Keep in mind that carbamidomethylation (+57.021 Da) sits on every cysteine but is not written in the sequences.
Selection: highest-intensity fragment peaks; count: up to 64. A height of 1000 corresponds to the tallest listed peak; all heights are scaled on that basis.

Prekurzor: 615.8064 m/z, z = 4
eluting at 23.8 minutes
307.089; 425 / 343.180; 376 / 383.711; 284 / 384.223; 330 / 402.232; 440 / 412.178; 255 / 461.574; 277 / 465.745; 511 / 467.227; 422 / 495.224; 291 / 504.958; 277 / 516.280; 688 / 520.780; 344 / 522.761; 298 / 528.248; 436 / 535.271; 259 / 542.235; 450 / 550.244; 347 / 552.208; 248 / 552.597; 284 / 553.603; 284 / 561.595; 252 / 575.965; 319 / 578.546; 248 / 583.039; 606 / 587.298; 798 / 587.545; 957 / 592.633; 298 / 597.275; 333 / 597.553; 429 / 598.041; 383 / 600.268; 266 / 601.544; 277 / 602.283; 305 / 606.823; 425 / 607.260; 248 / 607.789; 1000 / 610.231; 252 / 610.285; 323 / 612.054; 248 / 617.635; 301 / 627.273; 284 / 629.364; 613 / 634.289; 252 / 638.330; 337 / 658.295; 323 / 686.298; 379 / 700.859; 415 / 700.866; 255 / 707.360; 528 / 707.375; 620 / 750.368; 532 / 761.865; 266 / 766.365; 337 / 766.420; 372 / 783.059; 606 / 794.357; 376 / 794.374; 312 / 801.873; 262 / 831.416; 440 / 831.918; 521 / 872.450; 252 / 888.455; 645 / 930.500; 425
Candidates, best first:
#1 NPEHAHLFNDKIN[+0.9840]YHINPTGK, medium, 80%
#2 NPEHAHLFN[+0.9840]DKINYHINPTGK, very low, 15%
The peaks do not settle the modification site.
Protein match: S-adenosylmethionine synthase (metK, A0AAC9GIJ6)
Residues: 220-240
Measured neutral mass: 2459.196 Da
Peak assignments for the first candidate:
402.232: y4
516.280: y5
629.364: y6
766.420: y7
383.711: y7²⁺
522.761: y9²⁺
700.866: y12²⁺
831.416: y14²⁺
707.360: y18³⁺
750.368: y19³⁺
587.298: y20⁴⁺
686.298: b6
766.365: b13²⁺
384.223: y4-H2O
587.545: y20⁴⁺ M+1
831.918: y14²⁺ M+1

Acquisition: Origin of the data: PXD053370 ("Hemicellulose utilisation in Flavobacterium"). The sample analysed here came from Flavobacterium sp. F52. Conditions of this sample: strain: DSM2064 (UW101); material: whole cells; medium: minimal A medium with glucose. Peptides were produced with trypsin as the protease. Spectrometer: Orbitrap Fusion.